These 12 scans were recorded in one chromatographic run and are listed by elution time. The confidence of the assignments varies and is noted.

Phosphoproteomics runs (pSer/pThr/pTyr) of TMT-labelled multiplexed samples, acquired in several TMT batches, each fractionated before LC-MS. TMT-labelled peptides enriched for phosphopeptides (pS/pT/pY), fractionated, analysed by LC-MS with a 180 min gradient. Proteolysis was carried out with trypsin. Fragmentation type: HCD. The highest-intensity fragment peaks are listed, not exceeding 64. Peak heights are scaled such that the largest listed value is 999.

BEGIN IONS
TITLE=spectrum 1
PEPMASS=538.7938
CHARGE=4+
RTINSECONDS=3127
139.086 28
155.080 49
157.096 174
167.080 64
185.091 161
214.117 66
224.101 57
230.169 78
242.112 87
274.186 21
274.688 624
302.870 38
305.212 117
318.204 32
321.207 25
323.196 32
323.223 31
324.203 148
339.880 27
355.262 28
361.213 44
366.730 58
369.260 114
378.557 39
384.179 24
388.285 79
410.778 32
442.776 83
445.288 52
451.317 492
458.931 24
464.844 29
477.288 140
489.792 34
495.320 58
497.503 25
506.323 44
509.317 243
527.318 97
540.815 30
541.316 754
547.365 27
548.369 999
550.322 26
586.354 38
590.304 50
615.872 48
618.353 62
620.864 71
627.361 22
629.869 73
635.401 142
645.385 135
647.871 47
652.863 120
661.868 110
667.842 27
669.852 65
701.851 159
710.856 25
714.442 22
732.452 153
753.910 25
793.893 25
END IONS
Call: (tmtpro)-K(tmtpro)M(ox)S(ph)QPGSPSPK(tmtpro)
Probability: 98%
Competing matches: none
Precursor error: -5.6 ppm | Cleavages seen: 7 of 10 | Measured neutral mass: 2151.146 Da
Fragment assignments: 451.317 -> y1 +K(tmtpro); 548.369 -> y2 +P; 274.688 -> y2(2+); 635.401 -> y3 +S; 318.204 -> y3(2+); 732.452 -> y4 +P; 366.730 -> y4(2+); 369.260 -> b1(2+) +(tmtpro)-K(tmtpro); 442.776 -> b2(2+) +M(ox); 590.304 -> b4(2+) +S(ph)Q; 710.856 -> b7(2+) +PGS; 714.442 -> y4-H2O; 477.288 -> b3-H3PO4(2+); 541.316 -> b4-H3PO4(2+); 618.353 -> b6-H3PO4(2+); 661.868 -> b7-H3PO4(2+); 701.851 -> b7-H2O(2+); 753.910 -> b9-H3PO4(2+); 793.893 -> b9-H2O(2+); 155.080 -> int(PG); 157.096 -> int(SP-CO); 167.080 -> int(SP-H2O); 185.091 -> int(SP); 224.101 -> int(PGS-H2O); 242.112 -> int(PGS); 305.212 -> tag ion

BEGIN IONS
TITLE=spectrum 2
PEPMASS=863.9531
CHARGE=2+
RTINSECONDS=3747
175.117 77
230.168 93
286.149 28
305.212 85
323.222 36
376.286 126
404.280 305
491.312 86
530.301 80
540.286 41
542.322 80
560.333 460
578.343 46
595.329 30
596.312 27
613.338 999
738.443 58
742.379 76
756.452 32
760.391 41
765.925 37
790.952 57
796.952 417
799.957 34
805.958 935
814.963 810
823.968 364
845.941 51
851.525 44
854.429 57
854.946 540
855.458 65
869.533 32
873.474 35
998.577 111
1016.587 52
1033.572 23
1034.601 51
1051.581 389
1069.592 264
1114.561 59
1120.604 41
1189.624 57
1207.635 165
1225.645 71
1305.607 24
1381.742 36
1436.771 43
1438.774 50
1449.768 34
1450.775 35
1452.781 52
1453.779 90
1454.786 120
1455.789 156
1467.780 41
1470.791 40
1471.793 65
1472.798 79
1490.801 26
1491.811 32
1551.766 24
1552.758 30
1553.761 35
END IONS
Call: (tmtpro)-VSS(ph)PVLETVQQR
Probability: 99%
Competing matches: none
Precursor error: -4.1 ppm | Cleavages seen: 7 of 11 | Measured neutral mass: 1725.892 Da
Fragment assignments: 175.117 -> y1 +R; 530.301 -> y4 +VQQ; 760.391 -> y6 +ET; 873.474 -> y7 +L; 1069.592 -> y9 +PV; 404.280 -> b1 +(tmtpro)-V; 491.312 -> b2 +S; 854.429 -> b5 +S(ph)PV; 286.149 -> y2-NH3; 613.338 -> y5-H2O; 742.379 -> y6-H2O; 855.458 -> y7-H2O; 1051.581 -> y9-H2O; 1225.645 -> y11-H3PO4; 1305.607 -> y11-H2O; 560.333 -> b3-H3PO4; 756.452 -> b5-H3PO4; 869.533 -> b6-H3PO4; 998.577 -> b7-H3PO4; 376.286 -> a1; 814.963 -> precursor-H3PO4(2+); 854.946 -> precursor-H2O(2+); 305.212 -> tag ion

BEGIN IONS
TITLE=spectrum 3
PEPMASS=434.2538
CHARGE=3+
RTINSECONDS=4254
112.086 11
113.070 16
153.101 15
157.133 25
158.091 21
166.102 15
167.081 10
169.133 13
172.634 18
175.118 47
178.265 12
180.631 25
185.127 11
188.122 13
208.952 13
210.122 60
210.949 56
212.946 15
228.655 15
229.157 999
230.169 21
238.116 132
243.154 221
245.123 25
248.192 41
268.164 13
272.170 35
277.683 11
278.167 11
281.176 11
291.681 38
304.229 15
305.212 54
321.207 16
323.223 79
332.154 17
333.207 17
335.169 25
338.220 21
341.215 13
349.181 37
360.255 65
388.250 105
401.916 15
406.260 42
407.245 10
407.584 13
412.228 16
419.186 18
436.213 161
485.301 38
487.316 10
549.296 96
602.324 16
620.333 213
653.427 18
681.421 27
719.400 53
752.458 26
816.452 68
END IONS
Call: (tmtpro)-T(-h2o)PPVALSSSR
Probability: 65%
Competing matches: none
Measured neutral mass: 1299.740 Da
Fragment assignments: 175.118 -> y1 +R; 349.181 -> y3 +SS; 436.213 -> y4 +S; 549.296 -> y5 +L; 620.333 -> y6 +A; 719.400 -> y7 +V; 816.452 -> y8 +P; 388.250 -> b1 +(tmtpro)-T(-h2o); 485.301 -> b2 +P; 681.421 -> b4 +PV; 752.458 -> b5 +A; 158.091 -> y1-NH3; 245.123 -> y2-NH3; 332.154 -> y3-NH3; 419.186 -> y4-NH3; 602.324 -> y6-H2O; 360.255 -> a1; 653.427 -> a4; 268.164 -> int(PVA); 112.086 -> imm. R-NH3; 305.212 -> tag ion

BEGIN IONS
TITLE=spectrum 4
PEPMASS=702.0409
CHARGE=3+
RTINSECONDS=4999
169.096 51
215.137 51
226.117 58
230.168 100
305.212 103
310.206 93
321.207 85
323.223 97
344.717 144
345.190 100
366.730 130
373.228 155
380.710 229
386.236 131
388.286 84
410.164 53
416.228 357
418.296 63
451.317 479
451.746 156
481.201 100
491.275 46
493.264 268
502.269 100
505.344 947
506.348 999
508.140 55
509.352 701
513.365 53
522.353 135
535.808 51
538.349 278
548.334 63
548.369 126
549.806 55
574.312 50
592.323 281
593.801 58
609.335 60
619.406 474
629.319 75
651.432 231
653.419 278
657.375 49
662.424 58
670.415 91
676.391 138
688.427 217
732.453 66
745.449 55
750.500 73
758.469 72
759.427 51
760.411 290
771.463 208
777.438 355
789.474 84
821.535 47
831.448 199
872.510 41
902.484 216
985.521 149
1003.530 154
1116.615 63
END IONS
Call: (tmtpro)-GETPAAATLTTS(ph)PAK(tmtpro)
Probability: 98%
Competing matches: none
Precursor error: -4.8 ppm | Cleavages seen: 10 of 14 | Measured neutral mass: 2103.101 Da
Fragment assignments: 451.317 -> y1 +K(tmtpro); 522.353 -> y2 +A; 619.406 -> y3 +P; 310.206 -> y3(2+); 491.275 -> b2 +(tmtpro)-GE; 592.323 -> b3 +T; 760.411 -> b5 +PA; 831.448 -> b6 +A; 902.484 -> b7 +A; 1003.530 -> b8 +T; 1116.615 -> b9 +L; 688.427 -> y4-H3PO4; 344.717 -> y4-H3PO4(2+); 789.474 -> y5-H3PO4; 574.312 -> b3-H2O; 985.521 -> b8-H2O; 305.212 -> tag ion

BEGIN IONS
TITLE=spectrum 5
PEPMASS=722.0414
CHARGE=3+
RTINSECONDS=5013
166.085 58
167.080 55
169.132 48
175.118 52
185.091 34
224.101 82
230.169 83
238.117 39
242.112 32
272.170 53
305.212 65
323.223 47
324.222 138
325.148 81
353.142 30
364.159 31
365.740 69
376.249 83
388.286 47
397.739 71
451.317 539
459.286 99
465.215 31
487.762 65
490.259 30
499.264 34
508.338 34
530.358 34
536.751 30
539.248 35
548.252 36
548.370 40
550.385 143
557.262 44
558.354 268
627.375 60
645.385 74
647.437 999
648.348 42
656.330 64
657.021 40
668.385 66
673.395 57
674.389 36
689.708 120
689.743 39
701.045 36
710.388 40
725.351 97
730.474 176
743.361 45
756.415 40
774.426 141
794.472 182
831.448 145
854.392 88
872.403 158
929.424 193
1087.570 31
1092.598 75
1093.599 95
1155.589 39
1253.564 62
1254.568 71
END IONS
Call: (tmtpro)-AT(ph)VSEGPSASVM(ox)PVK(tmtpro)
Probability: 99%
Competing matches: none
Precursor error: -5.5 ppm | Cleavages seen: 10 of 14 | Measured neutral mass: 2163.102 Da
Fragment assignments: 451.317 -> y1 +K(tmtpro); 550.385 -> y2 +V; 647.437 -> y3 +P; 324.222 -> y3(2+); 794.472 -> y4 +M(ox); 397.739 -> y4(2+); 376.249 -> b1 +(tmtpro)-A; 557.262 -> b2 +T(ph); 656.330 -> b3 +V; 743.361 -> b4 +S; 872.403 -> b5 +E; 929.424 -> b6 +G; 730.474 -> y4-CH4SO; 365.740 -> y4-CH4SO(2+); 459.286 -> b2-H3PO4; 539.248 -> b2-H2O; 558.354 -> b3-H3PO4; 645.385 -> b4-H3PO4; 725.351 -> b4-H2O; 774.426 -> b5-H3PO4; 854.392 -> b5-H2O; 831.448 -> b6-H3PO4; 1253.564 -> b10-H2O; 167.080 -> int(PS-H2O); 185.091 -> int(PS); 224.101 -> int(GPS-H2O); 242.112 -> int(GPS); 305.212 -> tag ion; 1254.568 -> b10-H2O+i

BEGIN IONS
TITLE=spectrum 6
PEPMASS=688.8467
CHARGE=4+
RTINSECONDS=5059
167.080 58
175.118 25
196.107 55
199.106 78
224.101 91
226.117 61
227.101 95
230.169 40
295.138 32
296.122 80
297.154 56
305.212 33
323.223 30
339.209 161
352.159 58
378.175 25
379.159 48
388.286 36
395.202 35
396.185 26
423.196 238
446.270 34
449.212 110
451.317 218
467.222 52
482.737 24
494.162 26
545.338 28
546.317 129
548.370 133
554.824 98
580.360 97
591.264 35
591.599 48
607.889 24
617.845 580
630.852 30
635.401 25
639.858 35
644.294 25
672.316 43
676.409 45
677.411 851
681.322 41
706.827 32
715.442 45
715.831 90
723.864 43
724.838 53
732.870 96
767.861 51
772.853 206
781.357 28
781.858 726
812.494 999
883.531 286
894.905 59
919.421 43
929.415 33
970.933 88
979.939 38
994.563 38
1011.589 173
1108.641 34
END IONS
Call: (tmtpro)-ATS(ph)PPHLDGTSNPESTVPEK(tmtpro)
Probability: 80%
Competing matches: (tmtpro)-AT(ph)SPPHLDGTSNPESTVPEK(tmtpro) (5%)
These differ only in where the modification sits.
Measured neutral mass: 2751.358 Da
Fragment assignments (top candidate): 451.317 -> y1 +K(tmtpro); 580.360 -> y2 +E; 677.411 -> y3 +P; 339.209 -> y3(2+); 644.294 -> b3 +(tmtpro)-ATS(ph); 681.322 -> b10(2+); 724.838 -> b11(2+) +S; 781.858 -> b12(2+) +N; 894.905 -> b14(2+) +PE; 546.317 -> b3-H3PO4; 672.316 -> b10-H2O(2+); 715.831 -> b11-H2O(2+); 732.870 -> b12-H3PO4(2+); 772.853 -> b12-H2O(2+); 929.415 -> b15-H2O(2+); 979.939 -> b16-H2O(2+); 423.196 -> int(HLDG); 305.212 -> tag ion

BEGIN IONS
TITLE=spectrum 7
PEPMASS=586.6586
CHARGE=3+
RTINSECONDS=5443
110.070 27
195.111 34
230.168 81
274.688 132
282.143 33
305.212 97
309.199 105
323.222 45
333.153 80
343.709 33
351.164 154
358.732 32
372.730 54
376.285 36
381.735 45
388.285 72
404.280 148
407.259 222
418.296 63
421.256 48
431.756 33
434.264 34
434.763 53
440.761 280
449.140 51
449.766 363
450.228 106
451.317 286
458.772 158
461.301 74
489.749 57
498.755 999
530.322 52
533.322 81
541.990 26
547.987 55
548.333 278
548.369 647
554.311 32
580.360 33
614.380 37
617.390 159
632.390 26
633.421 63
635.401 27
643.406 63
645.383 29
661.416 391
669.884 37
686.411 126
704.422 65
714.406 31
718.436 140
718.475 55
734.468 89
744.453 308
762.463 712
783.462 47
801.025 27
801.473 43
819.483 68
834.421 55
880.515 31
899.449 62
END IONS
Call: (tmtpro)-VGSLTPPSS(ph)PK(tmtpro)
Probability: 90%
Competing matches: (tmtpro)-VGSLTPPS(ph)SPK(tmtpro) (5%)
These differ only in where the modification sits.
Precursor error: -4.6 ppm | Cleavages seen: 8 of 10 | Measured neutral mass: 1756.954 Da
Fragment assignments (top candidate): 451.317 -> y1 +K(tmtpro); 548.369 -> y2 +P; 274.688 -> y2(2+); 899.449 -> y5 +PSS(ph); 450.228 -> y5(2+); 498.755 -> y6(2+) +P; 404.280 -> b1 +(tmtpro)-V; 461.301 -> b2 +G; 548.333 -> b3 +S; 661.416 -> b4 +L; 762.463 -> b5 +T; 617.390 -> y3-H3PO4; 309.199 -> y3-H3PO4(2+); 704.422 -> y4-H3PO4; 801.473 -> y5-H3PO4; 449.766 -> y6-H3PO4(2+); 489.749 -> y6-H2O(2+); 530.322 -> b3-H2O; 643.406 -> b4-H2O; 744.453 -> b5-H2O; 376.285 -> a1; 633.421 -> a4; 734.468 -> a5; 195.111 -> int(PP); 282.143 -> int(PPS); 449.140 -> int(PPSS(ph)); 305.212 -> tag ion

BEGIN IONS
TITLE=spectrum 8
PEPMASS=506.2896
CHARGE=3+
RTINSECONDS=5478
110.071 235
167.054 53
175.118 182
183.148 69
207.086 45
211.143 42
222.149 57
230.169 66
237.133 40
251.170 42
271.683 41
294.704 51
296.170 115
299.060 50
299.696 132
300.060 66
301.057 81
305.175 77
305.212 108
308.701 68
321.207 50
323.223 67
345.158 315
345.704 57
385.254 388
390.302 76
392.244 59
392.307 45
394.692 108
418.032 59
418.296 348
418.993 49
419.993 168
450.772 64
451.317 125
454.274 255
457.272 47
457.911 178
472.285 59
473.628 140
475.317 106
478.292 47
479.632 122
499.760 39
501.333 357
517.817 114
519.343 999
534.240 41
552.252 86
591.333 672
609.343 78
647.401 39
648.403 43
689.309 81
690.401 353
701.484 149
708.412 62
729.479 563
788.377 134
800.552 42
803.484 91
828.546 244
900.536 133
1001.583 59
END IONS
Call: (tmtpro)-LTPIVHS(ph)PLR
Probability: 99%
Competing matches: none
Precursor error: -1.9 ppm | Cleavages seen: 7 of 9 | Measured neutral mass: 1515.847 Da
Fragment assignments: 175.118 -> y1 +R; 385.254 -> y3 +PL; 552.252 -> y4 +S(ph); 689.309 -> y5 +H; 345.158 -> y5(2+); 788.377 -> y6 +V; 394.692 -> y6(2+); 499.760 -> y8(2+) +PI; 418.296 -> b1 +(tmtpro)-L; 519.343 -> b2 +T; 729.479 -> b4 +PI; 828.546 -> b5 +V; 454.274 -> y4-H3PO4; 534.240 -> y4-H2O; 591.333 -> y5-H3PO4; 296.170 -> y5-H3PO4(2+); 690.401 -> y6-H3PO4; 345.704 -> y6-H3PO4(2+); 803.484 -> y7-H3PO4; 900.536 -> y8-H3PO4; 450.772 -> y8-H3PO4(2+); 1001.583 -> y9-H3PO4; 501.333 -> b2-H2O; 517.817 -> b7-H3PO4(2+); 390.302 -> a1; 701.484 -> a4; 800.552 -> a5; 473.628 -> precursor-H3PO4(3+); 183.148 -> int(PI-CO); 211.143 -> int(PI); 237.133 -> int(VH); 110.071 -> imm. H; 305.212 -> tag ion

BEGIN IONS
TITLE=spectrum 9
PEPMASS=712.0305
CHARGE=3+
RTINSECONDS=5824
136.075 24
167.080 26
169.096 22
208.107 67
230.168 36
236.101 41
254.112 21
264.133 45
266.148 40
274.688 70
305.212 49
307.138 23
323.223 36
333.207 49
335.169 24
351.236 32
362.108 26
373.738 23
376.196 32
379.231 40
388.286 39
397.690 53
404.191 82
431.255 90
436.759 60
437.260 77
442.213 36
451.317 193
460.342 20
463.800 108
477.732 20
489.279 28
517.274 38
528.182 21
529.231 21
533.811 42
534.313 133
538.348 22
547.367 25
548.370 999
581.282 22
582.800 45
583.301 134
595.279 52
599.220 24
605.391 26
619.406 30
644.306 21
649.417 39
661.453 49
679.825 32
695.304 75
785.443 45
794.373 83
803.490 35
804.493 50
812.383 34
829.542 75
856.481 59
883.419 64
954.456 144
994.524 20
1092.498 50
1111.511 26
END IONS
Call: (tmtpro)-GS(ph)PSVAASS(ph)PPAIPK(tmtpro)
Probability: 85%
Competing matches: (tmtpro)-GS(ph)PSVAAS(ph)SPPAIPK(tmtpro) (10%)
These differ only in where the modification sits.
Precursor error: -3.4 ppm | Cleavages seen: 9 of 14 | Measured neutral mass: 2133.070 Da
Fragment assignments (top candidate): 451.317 -> y1 +K(tmtpro); 548.370 -> y2 +P; 274.688 -> y2(2+); 661.453 -> y3 +I; 829.542 -> y5 +PA; 463.800 -> y6(2+) +P; 529.231 -> b2 +(tmtpro)-GS(ph); 812.383 -> b5 +PSV; 883.419 -> b6 +A; 954.456 -> b7 +A; 431.255 -> b2-H3PO4; 695.304 -> b4-H2O; 794.373 -> b5-H2O; 785.443 -> b6-H3PO4; 856.481 -> b7-H3PO4; 169.096 -> int(PA); 266.148 -> int(PPA); 362.108 -> int(S(ph)PP); 379.231 -> int(PPAI); 305.212 -> tag ion

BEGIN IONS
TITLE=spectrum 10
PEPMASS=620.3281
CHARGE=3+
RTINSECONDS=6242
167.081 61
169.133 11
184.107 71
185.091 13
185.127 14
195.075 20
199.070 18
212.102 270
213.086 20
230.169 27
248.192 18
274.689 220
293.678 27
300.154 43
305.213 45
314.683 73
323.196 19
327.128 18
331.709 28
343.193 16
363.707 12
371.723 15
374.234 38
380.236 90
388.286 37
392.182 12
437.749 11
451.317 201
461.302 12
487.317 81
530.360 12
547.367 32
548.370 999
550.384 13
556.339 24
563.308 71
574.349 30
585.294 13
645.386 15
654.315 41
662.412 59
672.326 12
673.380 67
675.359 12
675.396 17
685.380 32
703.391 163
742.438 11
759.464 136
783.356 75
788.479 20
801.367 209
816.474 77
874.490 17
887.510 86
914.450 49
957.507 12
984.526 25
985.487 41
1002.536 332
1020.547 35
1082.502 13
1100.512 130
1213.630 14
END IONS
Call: (tmtpro)-S(ph)LSELADPNPK(tmtpro)
Probability: 98%
Competing matches: none
Precursor error: -5.9 ppm | Cleavages seen: 9 of 10 | Measured neutral mass: 1857.962 Da
Fragment assignments: 451.317 -> y1 +K(tmtpro); 548.370 -> y2 +P; 274.689 -> y2(2+); 662.412 -> y3 +N; 331.709 -> y3(2+); 759.464 -> y4 +P; 380.236 -> y4(2+); 874.490 -> y5 +D; 437.749 -> y5(2+); 585.294 -> b2 +(tmtpro)-S(ph)L; 672.326 -> b3 +S; 801.367 -> b4 +E; 914.450 -> b5 +L; 985.487 -> b6 +A; 1100.512 -> b7 +D; 530.360 -> y2-H2O; 645.386 -> y3-NH3; 323.196 -> y3-NH3(2+); 742.438 -> y4-NH3; 371.723 -> y4-NH3(2+); 685.380 -> y10-H2O(2+); 487.317 -> b2-H3PO4; 574.349 -> b3-H3PO4; 654.315 -> b3-H2O; 703.391 -> b4-H3PO4; 783.356 -> b4-H2O; 816.474 -> b5-H3PO4; 887.510 -> b6-H3PO4; 1002.536 -> b7-H3PO4; 1082.502 -> b7-H2O; 1213.630 -> b9-H3PO4; 184.107 -> int(PN-CO); 185.091 -> int(DP-CO); 185.127 -> int(LA); 212.102 -> int(PN); 213.086 -> int(DP); 300.154 -> int(LAD); 327.128 -> int(DPN); 305.213 -> tag ion

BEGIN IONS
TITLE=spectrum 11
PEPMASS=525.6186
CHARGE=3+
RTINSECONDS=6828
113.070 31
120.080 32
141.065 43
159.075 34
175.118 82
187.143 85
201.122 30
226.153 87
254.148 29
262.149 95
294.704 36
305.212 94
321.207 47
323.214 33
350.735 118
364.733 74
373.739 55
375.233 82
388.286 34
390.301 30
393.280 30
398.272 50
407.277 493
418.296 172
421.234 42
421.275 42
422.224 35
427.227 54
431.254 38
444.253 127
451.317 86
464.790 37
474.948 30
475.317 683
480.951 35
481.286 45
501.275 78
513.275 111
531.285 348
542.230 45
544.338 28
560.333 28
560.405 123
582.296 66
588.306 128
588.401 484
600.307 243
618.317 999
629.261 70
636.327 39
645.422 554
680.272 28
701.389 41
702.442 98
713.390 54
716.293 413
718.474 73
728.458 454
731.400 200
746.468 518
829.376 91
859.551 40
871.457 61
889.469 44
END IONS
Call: (tmtpro)-LGLGTLSSS(ph)LSR
Probability: 95%
Competing matches: none
Precursor error: -3.9 ppm | Cleavages seen: 11 of 11 | Measured neutral mass: 1573.834 Da
Fragment assignments: 175.118 -> y1 +R; 262.149 -> y2 +S; 375.233 -> y3 +L; 542.230 -> y4 +S(ph); 629.261 -> y5 +S; 716.293 -> y6 +S; 829.376 -> y7 +L; 418.296 -> b1 +(tmtpro)-L; 475.317 -> b2 +G; 588.401 -> b3 +L; 645.422 -> b4 +G; 746.468 -> b5 +T; 859.551 -> b6 +L; 444.253 -> y4-H3PO4; 531.285 -> y5-H3PO4; 618.317 -> y6-H3PO4; 731.400 -> y7-H3PO4; 889.469 -> y9-H3PO4; 728.458 -> b5-H2O; 390.301 -> a1; 560.405 -> a3; 718.474 -> a5; 141.065 -> int(GT-H2O); 159.075 -> int(GT); 201.122 -> int(LS); 305.212 -> tag ion

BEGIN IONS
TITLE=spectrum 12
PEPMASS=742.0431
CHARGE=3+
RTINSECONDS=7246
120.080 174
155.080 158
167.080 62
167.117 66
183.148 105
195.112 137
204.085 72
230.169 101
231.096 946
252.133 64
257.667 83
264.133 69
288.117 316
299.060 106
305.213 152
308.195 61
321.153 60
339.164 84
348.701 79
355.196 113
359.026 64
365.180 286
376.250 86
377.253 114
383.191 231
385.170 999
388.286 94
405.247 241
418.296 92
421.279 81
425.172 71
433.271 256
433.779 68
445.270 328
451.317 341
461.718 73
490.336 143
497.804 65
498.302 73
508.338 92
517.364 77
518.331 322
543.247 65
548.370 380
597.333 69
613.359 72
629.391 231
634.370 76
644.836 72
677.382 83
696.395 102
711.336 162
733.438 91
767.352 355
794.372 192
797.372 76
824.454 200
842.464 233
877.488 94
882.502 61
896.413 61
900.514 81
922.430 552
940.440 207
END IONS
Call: (tmtpro)-AS(ph)PATQPPPLLPPSTPGPD
Probability: 90%
Competing matches: none
Precursor error: -3.3 ppm | Cleavages seen: 8 of 18 | Measured neutral mass: 2223.107 Da
Fragment assignments: 231.096 -> y2 +PD; 288.117 -> y3 +G; 385.170 -> y4 +P; 767.352 -> y8; 376.250 -> b1 +(tmtpro)-A; 543.247 -> b2 +S(ph); 711.336 -> b4 +PA; 940.440 -> b6 +TQ; 445.270 -> b2-H3PO4; 613.359 -> b4-H3PO4; 794.372 -> b5-H2O; 842.464 -> b6-H3PO4; 922.430 -> b6-H2O; 155.080 -> int(PG); 167.117 -> int(PP-CO); 195.112 -> int(PP); 252.133 -> int(PGP); 308.195 -> int(PPL); 383.191 -> int(PPST); 405.247 -> int(PPPL); 421.279 -> int(PPLL); 518.331 -> int(PPPLL); 305.213 -> tag ion